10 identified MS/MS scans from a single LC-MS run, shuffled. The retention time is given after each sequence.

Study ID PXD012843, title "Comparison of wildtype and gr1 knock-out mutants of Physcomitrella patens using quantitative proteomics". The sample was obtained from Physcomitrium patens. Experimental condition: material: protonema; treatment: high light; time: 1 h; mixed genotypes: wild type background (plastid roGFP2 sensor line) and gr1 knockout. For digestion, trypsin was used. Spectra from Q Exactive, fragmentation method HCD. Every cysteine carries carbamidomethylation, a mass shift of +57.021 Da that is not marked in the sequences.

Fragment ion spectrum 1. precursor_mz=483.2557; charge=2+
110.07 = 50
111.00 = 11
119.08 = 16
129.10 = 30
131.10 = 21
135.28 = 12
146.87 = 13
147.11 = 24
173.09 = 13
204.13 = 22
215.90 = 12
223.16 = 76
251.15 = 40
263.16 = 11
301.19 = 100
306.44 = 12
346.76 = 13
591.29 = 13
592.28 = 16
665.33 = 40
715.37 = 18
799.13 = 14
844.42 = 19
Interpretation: HIIEGDPGK (confidence 99%)
Peak assignments: 110.07 is immonium H; 129.10 is y1-18; 147.11 is y1; 204.13 is y2; 223.16 is a2; 251.15 is b2; 301.19 is y3; 665.33 is b6; 715.37 is y7
Retention time: 33.3 min

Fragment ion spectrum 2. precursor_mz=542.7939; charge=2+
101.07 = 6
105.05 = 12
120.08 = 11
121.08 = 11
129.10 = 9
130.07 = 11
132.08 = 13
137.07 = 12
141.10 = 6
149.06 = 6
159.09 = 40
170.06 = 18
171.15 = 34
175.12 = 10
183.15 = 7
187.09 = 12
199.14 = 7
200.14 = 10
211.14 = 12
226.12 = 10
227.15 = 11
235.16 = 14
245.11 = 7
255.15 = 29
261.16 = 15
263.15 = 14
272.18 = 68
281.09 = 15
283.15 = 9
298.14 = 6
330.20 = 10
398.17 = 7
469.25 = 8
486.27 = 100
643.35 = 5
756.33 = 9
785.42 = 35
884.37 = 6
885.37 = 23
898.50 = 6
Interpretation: WIDAIPQNK (confidence 99%)
Peak assignments: 101.07 is immonium Q; 129.10 is y1-18; 159.09 is immonium W; 183.15 is internal IP-28; 211.14 is internal IP; 226.12 is internal PQ; 261.16 is y2; 272.18 is a2; 469.25 is y4-17; 486.27 is y4; 785.42 is y7; 898.50 is y8
Retention time: 105.6 min

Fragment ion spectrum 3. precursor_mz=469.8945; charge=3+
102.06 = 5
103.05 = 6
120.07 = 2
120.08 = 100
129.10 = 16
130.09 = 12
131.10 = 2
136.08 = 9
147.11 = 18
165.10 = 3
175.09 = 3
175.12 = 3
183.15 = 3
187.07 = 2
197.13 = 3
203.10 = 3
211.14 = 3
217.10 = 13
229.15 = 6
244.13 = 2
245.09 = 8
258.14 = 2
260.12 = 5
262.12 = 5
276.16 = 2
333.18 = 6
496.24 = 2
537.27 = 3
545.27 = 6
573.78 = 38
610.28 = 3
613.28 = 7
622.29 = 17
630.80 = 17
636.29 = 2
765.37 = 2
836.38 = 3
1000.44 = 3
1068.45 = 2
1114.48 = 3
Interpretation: FNGPRPEGGYGEK (confidence 99%)
Peak assignments: 102.06 is immonium E; 120.08 is immonium F; 129.10 is y1-18; 130.09 is y1-17; 136.08 is immonium Y; 147.11 is y1; 187.07 is internal EG; 245.09 is b2-17; 258.14 is y2-18; 262.12 is b2; 276.16 is y2; 333.18 is y3; 496.24 is y4; 537.27 is internal PRPEG; 545.27 is y10(2+); 573.78 is y11(2+); 610.28 is y6; 630.80 is y12(2+); 836.38 is y8
Retention time: 53.8 min

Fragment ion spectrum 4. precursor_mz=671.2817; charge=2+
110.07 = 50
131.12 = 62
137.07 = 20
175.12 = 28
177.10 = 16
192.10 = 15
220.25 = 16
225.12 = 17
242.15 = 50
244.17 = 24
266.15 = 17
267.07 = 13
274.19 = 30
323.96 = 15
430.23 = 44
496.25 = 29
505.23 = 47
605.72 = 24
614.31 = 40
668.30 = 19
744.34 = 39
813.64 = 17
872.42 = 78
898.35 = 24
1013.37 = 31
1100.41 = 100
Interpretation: LQSDDDGDSSFR (confidence 99%)
Peak assignments: 175.12 is y1; 225.12 is b2-17; 242.15 is b2; 496.25 is y4; 668.30 is y6; 898.35 is y8; 1013.37 is y9; 1100.41 is y10
Retention time: 57.6 min

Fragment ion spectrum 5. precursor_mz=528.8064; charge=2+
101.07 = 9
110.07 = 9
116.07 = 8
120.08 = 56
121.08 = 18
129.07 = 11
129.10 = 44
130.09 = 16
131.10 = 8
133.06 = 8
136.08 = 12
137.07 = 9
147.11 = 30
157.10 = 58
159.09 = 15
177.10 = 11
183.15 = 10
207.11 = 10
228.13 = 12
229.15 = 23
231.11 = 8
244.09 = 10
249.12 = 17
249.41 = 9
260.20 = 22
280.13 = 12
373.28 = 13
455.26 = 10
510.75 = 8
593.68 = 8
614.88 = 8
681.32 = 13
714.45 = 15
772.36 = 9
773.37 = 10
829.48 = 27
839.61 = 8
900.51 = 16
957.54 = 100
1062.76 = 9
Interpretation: VGADNNLLLK (confidence 99%)
Peak assignments: 101.07 is internal GA-28; 129.07 is internal GA; 129.10 is a2; 130.09 is y1-17; 147.11 is y1; 157.10 is b2; 228.13 is b3; 244.09 is internal GAD; 260.20 is y2; 373.28 is y3; 455.26 is internal NNLL; 714.45 is y6; 829.48 is y7; 900.51 is y8; 957.54 is y9
Retention time: 98.8 min

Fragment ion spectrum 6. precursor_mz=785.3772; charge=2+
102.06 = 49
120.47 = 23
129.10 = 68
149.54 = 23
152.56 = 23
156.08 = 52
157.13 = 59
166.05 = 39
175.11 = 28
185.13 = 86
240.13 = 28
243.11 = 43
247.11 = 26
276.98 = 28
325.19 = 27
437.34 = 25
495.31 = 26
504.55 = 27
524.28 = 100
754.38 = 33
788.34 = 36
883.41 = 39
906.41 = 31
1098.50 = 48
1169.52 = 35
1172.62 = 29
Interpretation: LAESASQETEPALSH (confidence 99%)
Peak assignments: 102.06 is immonium E; 156.08 is y1; 157.13 is a2; 185.13 is b2; 243.11 is y2; 524.28 is y5; 754.38 is y7; 883.41 is y8; 1098.50 is y10; 1169.52 is y11
Retention time: 80.5 min

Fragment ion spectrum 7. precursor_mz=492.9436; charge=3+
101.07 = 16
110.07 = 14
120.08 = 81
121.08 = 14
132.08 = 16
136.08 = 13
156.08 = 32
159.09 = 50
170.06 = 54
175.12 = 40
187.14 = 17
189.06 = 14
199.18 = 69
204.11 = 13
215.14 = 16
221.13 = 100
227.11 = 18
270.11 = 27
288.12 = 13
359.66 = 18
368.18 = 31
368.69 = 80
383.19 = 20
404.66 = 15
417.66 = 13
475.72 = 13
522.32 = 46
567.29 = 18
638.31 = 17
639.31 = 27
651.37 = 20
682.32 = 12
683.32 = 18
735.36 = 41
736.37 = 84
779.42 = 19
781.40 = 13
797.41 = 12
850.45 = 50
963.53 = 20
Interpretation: ILDATIAQEPLHR (confidence 99%)
Peak assignments: 101.07 is immonium Q; 110.07 is immonium H; 175.12 is y1; 199.18 is a2; 270.11 is internal DAT-18; 288.12 is internal DAT; 522.32 is y4; 779.42 is y6; 850.45 is y7; 963.53 is y8
Retention time: 109.9 min

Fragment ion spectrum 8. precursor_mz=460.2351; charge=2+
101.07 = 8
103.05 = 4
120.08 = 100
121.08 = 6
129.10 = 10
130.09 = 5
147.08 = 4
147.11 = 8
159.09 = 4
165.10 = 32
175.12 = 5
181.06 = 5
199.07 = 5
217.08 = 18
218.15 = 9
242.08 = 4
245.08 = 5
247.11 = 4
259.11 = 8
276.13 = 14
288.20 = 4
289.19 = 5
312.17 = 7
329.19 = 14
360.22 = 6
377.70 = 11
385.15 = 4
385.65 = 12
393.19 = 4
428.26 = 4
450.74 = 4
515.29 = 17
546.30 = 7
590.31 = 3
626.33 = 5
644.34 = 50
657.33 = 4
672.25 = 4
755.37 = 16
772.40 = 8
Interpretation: FQESVGPR (confidence 99%)
Peak assignments: 101.07 is immonium Q; 120.08 is immonium F; 175.12 is y1; 199.07 is internal ES-18; 217.08 is internal ES; 259.11 is b2-17; 276.13 is b2; 312.17 is y3-17; 329.19 is y3; 377.70 is y7-18(2+); 428.26 is y4; 515.29 is y5; 626.33 is y6-18; 644.34 is y6; 755.37 is y7-17; 772.40 is y7
Retention time: 55.4 min

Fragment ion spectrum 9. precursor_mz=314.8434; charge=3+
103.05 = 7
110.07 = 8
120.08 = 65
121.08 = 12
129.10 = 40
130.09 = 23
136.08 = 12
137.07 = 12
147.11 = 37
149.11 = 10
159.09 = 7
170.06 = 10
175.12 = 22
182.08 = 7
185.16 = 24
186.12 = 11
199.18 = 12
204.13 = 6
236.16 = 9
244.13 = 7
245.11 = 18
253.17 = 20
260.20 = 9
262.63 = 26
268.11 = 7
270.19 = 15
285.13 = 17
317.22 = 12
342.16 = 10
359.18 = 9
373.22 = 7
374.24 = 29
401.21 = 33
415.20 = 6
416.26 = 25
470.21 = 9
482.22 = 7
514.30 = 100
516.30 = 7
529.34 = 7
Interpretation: FHGQVGGLK (confidence 99%)
Peak assignments: 110.07 is immonium H; 120.08 is immonium F; 129.10 is y1-18; 130.09 is y1-17; 147.11 is y1; 260.20 is y2; 285.13 is b2; 317.22 is y3; 342.16 is b3; 374.24 is y4; 470.21 is b4
Retention time: 40.3 min

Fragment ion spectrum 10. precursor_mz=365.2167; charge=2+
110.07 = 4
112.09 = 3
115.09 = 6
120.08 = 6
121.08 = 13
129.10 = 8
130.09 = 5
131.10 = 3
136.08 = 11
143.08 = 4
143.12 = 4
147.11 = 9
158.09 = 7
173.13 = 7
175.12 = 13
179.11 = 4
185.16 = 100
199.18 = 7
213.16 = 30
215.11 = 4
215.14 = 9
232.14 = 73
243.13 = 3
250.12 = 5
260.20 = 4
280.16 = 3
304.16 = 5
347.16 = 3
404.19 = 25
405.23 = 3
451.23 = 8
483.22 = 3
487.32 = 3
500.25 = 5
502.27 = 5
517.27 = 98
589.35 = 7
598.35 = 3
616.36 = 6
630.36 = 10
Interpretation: VILGDGR (confidence 98%)
Peak assignments: 112.09 is immonium R-17; 158.09 is y1-17; 175.12 is y1; 185.16 is a2; 213.16 is b2; 215.11 is y2-17; 232.14 is y2; 347.16 is y3; 404.19 is y4; 500.25 is y5-17; 517.27 is y5; 630.36 is y6
Retention time: 54.0 min